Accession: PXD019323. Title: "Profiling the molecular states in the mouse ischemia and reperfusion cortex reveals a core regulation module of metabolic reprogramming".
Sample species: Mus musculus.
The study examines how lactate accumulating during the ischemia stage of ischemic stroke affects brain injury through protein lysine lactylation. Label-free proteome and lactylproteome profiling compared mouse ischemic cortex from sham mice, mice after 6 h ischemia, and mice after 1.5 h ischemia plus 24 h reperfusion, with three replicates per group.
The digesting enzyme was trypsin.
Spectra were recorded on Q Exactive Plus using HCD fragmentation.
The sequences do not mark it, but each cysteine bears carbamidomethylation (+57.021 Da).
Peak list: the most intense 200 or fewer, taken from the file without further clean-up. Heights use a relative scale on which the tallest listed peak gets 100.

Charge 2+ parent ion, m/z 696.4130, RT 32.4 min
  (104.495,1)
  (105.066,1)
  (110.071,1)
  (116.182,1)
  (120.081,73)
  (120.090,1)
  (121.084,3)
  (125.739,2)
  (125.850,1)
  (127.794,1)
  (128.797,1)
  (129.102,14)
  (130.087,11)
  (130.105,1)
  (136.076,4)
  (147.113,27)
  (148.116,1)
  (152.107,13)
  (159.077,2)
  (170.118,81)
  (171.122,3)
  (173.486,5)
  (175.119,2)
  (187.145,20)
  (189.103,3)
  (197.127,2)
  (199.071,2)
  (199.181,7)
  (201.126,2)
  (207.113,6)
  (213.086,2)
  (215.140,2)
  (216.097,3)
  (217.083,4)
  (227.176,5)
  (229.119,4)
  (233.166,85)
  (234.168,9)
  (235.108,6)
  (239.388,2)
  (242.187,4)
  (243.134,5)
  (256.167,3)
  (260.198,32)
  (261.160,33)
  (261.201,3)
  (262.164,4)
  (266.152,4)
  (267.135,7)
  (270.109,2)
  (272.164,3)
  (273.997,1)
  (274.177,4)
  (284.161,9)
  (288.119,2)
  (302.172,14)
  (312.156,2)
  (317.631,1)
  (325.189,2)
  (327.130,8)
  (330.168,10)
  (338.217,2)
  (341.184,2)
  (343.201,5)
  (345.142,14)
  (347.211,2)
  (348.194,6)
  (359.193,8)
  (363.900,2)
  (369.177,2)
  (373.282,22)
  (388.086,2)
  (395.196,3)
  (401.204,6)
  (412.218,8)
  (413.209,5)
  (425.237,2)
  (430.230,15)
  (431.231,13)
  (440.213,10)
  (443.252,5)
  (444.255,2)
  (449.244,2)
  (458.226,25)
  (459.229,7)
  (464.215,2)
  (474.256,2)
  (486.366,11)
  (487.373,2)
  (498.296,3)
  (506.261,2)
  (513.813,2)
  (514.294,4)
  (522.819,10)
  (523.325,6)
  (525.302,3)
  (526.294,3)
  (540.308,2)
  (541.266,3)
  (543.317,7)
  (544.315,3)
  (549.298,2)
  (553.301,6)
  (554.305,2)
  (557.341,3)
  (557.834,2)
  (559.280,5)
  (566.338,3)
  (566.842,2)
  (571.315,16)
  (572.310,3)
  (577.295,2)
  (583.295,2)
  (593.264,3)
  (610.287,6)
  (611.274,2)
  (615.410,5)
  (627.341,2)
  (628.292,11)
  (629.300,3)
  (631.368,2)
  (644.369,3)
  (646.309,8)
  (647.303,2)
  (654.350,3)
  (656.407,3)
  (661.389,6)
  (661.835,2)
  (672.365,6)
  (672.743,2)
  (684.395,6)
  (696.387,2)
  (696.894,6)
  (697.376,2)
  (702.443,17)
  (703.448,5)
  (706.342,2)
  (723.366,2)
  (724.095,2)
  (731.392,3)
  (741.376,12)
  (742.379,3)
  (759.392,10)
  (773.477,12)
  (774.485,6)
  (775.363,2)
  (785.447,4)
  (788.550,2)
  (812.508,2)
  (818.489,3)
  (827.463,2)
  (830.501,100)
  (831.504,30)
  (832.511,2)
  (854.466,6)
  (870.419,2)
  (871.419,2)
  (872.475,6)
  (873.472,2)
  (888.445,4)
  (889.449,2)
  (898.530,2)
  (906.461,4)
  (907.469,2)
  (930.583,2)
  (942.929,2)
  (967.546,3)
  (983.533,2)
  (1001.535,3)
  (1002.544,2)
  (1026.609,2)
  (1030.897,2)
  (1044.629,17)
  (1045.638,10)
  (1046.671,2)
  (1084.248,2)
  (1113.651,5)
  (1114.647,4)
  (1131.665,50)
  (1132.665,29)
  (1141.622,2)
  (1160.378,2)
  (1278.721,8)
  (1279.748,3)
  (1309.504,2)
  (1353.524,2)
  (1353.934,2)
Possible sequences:
* IFSK(+86.04)GASEIILK (about even, 45%)
* LFSK(+86.04)GASEILLK (about even, 45%)
These differ only by I and L, which have the same mass.
Neutral mass: 1390.811 Da
What each peak is (top candidate):
m/z 120.081: immonium F
m/z 121.084: immonium F M+1
m/z 129.102: y(1)-H2O
m/z 130.087: y(1)-NH3
m/z 130.105: y(1)-H2O M+1
m/z 147.113: y(1)
m/z 148.116: y(1) M+1
m/z 159.077: internal-AS
m/z 199.071: internal-SE-H2O
m/z 199.181: internal-II-CO
m/z 207.113: internal-FS-CO
m/z 215.140: internal-EI-CO
m/z 216.097: internal-GAS
m/z 217.083: internal-SE
m/z 227.176: internal-II
m/z 233.166: a(2)
m/z 234.168: a(2) M+1
m/z 235.108: internal-FS
m/z 242.187: y(2)-H2O
m/z 243.134: internal-EI
m/z 260.198: y(2)
m/z 261.160: b(2)
m/z 261.201: y(2) M+1
m/z 262.164: b(2) M+1
m/z 270.109: internal-ASE-H2O
m/z 274.177: internal-SK(+86.04)-CO
m/z 284.161: internal-SK(+86.04)-H2O
m/z 288.119: internal-ASE
m/z 302.172: internal-SK(+86.04)
m/z 312.156: internal-SEI-H2O
m/z 330.168: internal-SEI
m/z 341.184: internal-SK(+86.04)G-H2O
m/z 343.201: internal-K(+86.04)GA
m/z 345.142: internal-GASE
m/z 348.194: b(3)
m/z 359.193: internal-SK(+86.04)G
m/z 373.282: y(3)
m/z 401.204: internal-ASEI
m/z 430.230: internal-SK(+86.04)GA
m/z 431.231: internal-FSK(+86.04)-H2O
m/z 443.252: internal-SEII
m/z 444.255: internal-SEII M+1
m/z 449.244: internal-FSK(+86.04)
m/z 486.366: y(4)
m/z 487.373: y(4) M+1
m/z 506.261: internal-FSK(+86.04)G
m/z 513.813: y(9)-H2O²⁺
m/z 522.819: y(9)²⁺
m/z 523.325: y(9)²⁺ M+1
m/z 566.338: y(10)²⁺
m/z 566.842: y(10)²⁺ M+1
m/z 615.410: y(5)
m/z 672.365: b(6)-H2O
m/z 702.443: y(6)
m/z 703.448: y(6) M+1
m/z 773.477: y(7)
m/z 774.485: y(7) M+1
m/z 830.501: y(8)
m/z 831.504: y(8) M+1
m/z 832.511: y(8) M+2
m/z 888.445: b(8)-H2O
m/z 889.449: b(8)-H2O M+1
m/z 906.461: b(8)
m/z 907.469: b(8) M+1
m/z 1001.535: b(9)-H2O
m/z 1002.544: b(9)-H2O M+1
m/z 1044.629: y(9)
m/z 1045.638: y(9) M+1
m/z 1113.651: y(10)-H2O
m/z 1114.647: y(10)-H2O M+1
m/z 1131.665: y(10)
m/z 1132.665: y(10) M+1
m/z 1278.721: y(11)